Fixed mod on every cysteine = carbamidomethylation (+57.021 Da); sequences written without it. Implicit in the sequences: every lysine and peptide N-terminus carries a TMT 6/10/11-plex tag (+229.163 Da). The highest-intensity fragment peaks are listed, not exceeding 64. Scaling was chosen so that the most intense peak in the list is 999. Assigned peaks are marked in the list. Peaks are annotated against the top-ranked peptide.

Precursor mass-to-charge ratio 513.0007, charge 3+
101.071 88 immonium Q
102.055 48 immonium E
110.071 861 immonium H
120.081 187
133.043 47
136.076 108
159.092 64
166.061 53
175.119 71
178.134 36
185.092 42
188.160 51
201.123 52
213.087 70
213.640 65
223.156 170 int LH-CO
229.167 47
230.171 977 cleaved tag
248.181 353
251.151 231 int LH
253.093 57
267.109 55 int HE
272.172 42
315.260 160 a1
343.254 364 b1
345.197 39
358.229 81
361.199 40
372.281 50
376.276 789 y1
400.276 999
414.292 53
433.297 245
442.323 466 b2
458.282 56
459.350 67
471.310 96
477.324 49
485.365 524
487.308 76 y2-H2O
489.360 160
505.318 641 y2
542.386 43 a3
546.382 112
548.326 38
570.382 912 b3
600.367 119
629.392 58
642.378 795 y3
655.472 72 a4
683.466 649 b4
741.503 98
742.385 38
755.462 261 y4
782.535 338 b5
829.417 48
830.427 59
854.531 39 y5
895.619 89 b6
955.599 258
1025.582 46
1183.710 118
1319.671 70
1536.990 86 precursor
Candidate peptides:
  IVQLVLHEK | very strong, 99%
Elemental formula: C66[13C]8H127N15[15N]2O17; Explained intensity: 63%; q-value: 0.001; Taxon: Homo sapiens; Observed mass: 1535.980 Da; Order not fixed by the main ion series: none

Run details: In terms of species, the sample is from Homo sapiens. Conditions of this sample: material: esophageal biopsy; multiplexed: Barrett's esophagus, paired adjacent normal and non-Barrett's control biopsies. Digestion was done with trypsin. What were the spectra measured on? Q Exactive HF-X. Multiply charged fragments may be listed at their singly charged m/z, since the data were charge-deconvoluted.